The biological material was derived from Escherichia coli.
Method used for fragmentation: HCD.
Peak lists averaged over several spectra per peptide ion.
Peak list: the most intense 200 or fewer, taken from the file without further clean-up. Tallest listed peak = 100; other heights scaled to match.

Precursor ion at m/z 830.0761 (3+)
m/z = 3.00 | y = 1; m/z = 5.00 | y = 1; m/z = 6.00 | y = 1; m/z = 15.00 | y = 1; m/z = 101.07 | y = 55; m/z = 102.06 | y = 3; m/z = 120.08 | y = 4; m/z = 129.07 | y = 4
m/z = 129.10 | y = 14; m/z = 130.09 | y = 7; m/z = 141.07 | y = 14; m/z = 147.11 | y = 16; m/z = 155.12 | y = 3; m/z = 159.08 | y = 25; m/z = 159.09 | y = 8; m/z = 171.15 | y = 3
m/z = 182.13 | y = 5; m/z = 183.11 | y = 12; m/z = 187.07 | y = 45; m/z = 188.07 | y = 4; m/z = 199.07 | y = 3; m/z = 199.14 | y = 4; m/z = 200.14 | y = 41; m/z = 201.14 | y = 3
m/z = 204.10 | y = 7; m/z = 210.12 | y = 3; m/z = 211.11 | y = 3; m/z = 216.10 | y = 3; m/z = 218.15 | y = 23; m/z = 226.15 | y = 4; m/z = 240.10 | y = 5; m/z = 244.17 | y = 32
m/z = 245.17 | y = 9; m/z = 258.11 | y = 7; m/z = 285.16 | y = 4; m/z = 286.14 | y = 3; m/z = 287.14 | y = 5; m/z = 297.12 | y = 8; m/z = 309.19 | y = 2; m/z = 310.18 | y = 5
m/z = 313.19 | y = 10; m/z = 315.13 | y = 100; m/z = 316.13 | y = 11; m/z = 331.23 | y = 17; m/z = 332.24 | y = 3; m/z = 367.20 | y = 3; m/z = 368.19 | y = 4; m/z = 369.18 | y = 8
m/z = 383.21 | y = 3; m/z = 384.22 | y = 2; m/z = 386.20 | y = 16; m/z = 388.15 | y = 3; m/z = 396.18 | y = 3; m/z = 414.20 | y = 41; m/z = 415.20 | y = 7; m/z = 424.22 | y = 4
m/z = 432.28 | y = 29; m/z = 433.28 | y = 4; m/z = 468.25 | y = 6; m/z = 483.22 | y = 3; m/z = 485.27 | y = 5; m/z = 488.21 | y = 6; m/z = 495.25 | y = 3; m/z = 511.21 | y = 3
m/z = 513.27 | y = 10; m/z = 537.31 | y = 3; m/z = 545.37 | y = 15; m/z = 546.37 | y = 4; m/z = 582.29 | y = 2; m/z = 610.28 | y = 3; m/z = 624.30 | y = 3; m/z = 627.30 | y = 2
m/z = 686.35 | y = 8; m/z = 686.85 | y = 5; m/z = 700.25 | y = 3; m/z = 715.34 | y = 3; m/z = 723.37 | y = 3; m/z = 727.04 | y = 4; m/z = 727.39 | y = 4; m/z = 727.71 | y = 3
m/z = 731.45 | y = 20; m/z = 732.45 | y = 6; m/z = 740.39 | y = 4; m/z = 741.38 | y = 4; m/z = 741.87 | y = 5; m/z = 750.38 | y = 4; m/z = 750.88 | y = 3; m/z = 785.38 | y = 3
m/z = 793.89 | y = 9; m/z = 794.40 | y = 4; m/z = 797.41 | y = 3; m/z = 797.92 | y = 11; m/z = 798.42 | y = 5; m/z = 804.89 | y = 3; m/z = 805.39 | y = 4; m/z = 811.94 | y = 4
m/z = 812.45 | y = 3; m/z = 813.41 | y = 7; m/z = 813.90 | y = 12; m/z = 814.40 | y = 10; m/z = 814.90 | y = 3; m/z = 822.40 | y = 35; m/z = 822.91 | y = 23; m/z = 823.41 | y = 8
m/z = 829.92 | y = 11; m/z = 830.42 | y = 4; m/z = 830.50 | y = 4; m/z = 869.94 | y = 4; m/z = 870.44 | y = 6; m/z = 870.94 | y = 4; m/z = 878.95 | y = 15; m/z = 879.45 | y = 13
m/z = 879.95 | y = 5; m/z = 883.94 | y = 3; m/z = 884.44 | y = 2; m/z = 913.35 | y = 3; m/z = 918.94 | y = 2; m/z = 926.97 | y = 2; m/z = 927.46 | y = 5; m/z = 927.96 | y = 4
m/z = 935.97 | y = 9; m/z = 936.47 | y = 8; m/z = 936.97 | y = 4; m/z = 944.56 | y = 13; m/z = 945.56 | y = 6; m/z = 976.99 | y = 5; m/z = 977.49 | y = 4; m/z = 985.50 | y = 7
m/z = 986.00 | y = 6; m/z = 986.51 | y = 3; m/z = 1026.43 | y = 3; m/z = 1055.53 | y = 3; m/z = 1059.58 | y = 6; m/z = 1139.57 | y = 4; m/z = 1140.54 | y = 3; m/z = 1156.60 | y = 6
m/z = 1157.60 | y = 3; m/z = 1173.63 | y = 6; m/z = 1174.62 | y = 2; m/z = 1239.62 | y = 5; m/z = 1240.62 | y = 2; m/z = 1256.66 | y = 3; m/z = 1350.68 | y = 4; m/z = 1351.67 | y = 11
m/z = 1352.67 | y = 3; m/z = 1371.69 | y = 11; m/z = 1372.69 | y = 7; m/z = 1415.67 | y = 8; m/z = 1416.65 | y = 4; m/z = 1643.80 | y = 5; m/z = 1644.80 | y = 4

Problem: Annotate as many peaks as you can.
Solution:
- y_1, 147.11
- y_2, 218.15
- y_3, 331.23
- y_4, 432.28
- y_5, 545.37
- y_6, 731.45
- y_8, 944.56
- y_9, 1059.58
- y_10, 1173.63
- b_2, 187.07
- b_3, 315.13
- b_4, 414.20
- b_5, 513.27
- b_7, 740.39
- b_8, 797.41
- y_1-H2O, 129.10
- y_1-NH3, 130.09
- y_2-H2O, 200.14
- y_10-NH3, 1156.60
- b_3-H2O, 297.12
- b_4-H2O, 396.18
- b_5-H2O, 495.25
- b_6-NH3, 610.28
- b_7-NH3, 723.37
- a_2, 159.08
- a_3, 287.14
- a_4, 386.20
- a_5, 485.27
- internal-VV-CO, 171.15
- internal-VV, 199.14
- internal-SQ, 216.10
- internal-EQ-H2O, 240.10
- internal-EQ, 258.11
- internal-NIG, 285.16
- internal-VVN, 313.19
- internal-VNIG, 384.22
- internal-GSQD, 388.15
- imm. Q, 101.07
- imm. E, 102.06
- imm. W, 159.09
- b_2 isotope, 188.07
- y_2-H2O isotope, 201.14
- b_3 isotope, 316.13
- y_3 isotope, 332.24
- b_4 isotope, 415.20
- y_4 isotope, 433.28
- y_5 isotope, 546.37
- y_6 isotope, 732.45
- y_8 isotope, 945.56
- y_10-NH3 isotope, 1157.60
- y_10 isotope, 1174.62

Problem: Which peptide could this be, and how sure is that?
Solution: GEQVVNIGSQDM(cam)NDNVWLTLAK [probable]

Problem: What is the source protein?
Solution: L-asparaginase 2 (ansB, P00805), residues 72 to 93.

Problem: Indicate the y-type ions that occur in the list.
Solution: y1, y2, y3, y4, y5, y6, y8, y9 and y10.

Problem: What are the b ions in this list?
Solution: b2, b3, b4, b5, b7 and b8.

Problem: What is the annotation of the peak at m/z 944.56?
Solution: Peak at m/z 944.56, assigned y_8: the last 8 residues (NVWLTLAK), charge 1+.